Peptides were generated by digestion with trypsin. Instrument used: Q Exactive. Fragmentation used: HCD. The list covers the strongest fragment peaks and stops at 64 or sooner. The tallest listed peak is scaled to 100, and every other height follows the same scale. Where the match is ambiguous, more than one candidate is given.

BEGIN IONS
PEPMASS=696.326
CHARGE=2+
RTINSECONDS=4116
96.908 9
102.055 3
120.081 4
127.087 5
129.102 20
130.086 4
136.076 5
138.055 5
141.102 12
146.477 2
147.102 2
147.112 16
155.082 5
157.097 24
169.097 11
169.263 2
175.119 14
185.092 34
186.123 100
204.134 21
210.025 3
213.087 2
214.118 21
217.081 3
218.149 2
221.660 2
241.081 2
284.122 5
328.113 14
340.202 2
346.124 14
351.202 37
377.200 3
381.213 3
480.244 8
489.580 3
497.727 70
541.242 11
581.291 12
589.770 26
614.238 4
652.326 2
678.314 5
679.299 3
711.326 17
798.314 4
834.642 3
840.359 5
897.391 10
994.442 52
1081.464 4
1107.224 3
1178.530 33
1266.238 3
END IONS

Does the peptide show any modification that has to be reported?
No, none to report.

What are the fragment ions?
- y1+ +K, 147.112
- y2+ +A, 218.149
- y3+ +Y, 381.213
- y7+, 711.326
- y9+ +GE, 897.391
- y10+ +P, 994.442
- y10++, 497.727
- y11+ +S, 1081.464
- y11++, 541.242
- y12+ +P, 1178.530
- y12++, 589.770
- b2+ +NV, 214.118
- y1-H2O+, 129.102
- y1-NH3+, 130.086
- a2+, 186.123
- internal PG-CO, 127.087
- internal PG, 155.082
- internal PS-CO, 157.097
- internal PS, 185.092
- internal PGE, 284.122
- imm E, 102.055
- imm Y, 136.076

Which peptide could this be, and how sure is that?
NVPSPGEGASDYAK - 99%

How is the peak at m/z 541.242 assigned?
Identity of m/z 541.242: y11++ - the last 11 residues (SPGEGASDYAK), charge 2+.

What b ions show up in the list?
b2.

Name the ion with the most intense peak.
The identity of the m/z 186.123 peak is a2+: the first 2 residues (NV), charge 1+, minus CO.

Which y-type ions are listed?
y1, y2, y3, y7, y9, y10, y11 and y12.